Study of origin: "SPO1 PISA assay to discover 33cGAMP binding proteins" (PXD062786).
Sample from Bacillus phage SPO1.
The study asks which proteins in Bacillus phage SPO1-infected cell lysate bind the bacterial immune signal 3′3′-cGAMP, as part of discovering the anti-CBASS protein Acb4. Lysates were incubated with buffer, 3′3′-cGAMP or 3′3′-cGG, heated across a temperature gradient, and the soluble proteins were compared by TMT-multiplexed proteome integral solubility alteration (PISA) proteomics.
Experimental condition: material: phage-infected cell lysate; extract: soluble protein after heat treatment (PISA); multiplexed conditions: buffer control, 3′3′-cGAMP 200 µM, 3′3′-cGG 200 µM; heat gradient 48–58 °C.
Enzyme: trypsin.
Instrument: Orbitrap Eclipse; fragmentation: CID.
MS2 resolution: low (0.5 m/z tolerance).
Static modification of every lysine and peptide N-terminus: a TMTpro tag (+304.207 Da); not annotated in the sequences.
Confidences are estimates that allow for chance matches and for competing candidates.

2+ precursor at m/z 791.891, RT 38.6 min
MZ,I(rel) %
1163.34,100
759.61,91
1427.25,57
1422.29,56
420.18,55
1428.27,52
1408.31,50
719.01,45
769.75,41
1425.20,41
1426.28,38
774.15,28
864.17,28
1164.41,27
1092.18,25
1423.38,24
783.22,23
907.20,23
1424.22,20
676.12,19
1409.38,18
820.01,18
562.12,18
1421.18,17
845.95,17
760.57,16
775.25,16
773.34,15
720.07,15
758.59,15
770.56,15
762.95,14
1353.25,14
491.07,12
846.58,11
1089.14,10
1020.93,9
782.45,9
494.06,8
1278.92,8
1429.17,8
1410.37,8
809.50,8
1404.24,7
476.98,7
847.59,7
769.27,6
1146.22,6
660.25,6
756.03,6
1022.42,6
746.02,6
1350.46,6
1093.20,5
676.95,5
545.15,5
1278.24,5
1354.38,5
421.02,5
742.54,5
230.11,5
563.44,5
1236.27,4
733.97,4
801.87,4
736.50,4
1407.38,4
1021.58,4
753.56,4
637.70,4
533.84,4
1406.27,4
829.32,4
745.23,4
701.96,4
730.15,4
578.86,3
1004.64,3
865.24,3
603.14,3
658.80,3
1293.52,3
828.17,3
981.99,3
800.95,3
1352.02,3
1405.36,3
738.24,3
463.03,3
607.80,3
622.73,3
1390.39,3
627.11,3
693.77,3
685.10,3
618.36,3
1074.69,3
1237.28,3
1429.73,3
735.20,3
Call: DAANSTPQFGDR
How sure: 0.99
Matched intensity: 40%
Bonds covered: 10 of 11
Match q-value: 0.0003
Order not fixed by the main ion series: P7-Q8
What each peak is: 494.06 -> y(4), 719.01 -> y(6) +PQ, 820.01 -> y(7) +T, 907.20 -> y(8) +S, 1092.18 -> y(10) +AN, 1163.34 -> y(11) +A, 420.18 -> b(1) +D, 491.07 -> b(2) +A, 562.12 -> b(3) +A, 676.12 -> b(4) +N, 762.95 -> b(5) +S, 864.17 -> b(6) +T, 1089.14 -> b(8) +PQ, 1236.27 -> b(9) +F, 1293.52 -> b(10) +G, 1408.31 -> b(11) +D, 476.98 -> y(4)-NH3, 1146.22 -> y(11)-NH3, 745.23 -> b(5)-H2O, 746.02 -> b(5)-NH3, 1390.39 -> b(11)-H2O, 463.03 -> a(2), 782.45 -> prec-H2O++, 421.02 -> b(1) 13C, 676.95 -> b(4) 13C, 720.07 -> y(6) 13C, 865.24 -> b(6) 13C, 1093.20 -> y(10) 13C, 1164.41 -> y(11) 13C, 1237.28 -> b(9) 13C, 1409.38 -> b(11) 13C